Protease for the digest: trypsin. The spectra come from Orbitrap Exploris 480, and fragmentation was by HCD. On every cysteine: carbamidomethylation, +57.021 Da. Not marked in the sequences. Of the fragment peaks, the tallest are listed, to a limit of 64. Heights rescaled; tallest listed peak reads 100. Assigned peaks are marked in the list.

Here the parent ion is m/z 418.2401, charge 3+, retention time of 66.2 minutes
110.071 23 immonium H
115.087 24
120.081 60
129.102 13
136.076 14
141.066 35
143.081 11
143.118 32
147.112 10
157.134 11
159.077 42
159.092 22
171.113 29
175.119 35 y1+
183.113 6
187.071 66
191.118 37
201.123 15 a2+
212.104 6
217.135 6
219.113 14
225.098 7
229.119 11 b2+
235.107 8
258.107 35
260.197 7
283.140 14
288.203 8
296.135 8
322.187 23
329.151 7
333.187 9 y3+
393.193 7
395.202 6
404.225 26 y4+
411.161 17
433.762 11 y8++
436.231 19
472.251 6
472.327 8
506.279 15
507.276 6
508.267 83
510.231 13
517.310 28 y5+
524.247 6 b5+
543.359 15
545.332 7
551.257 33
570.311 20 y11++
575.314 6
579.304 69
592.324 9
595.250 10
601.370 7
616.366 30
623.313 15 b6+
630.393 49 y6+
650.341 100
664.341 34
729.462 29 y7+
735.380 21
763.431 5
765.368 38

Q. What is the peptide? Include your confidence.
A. IDASHVLIATGR
Probability: 99%
Likely interfering peptide: ADAAWFR, charge 2, m/z 418.71; its peaks: b2+ 187.071, b3+ 258.107, y2+ 322.187, y3+ 508.267, y4+ 579.304, y5+ 650.341, y6+ 765.368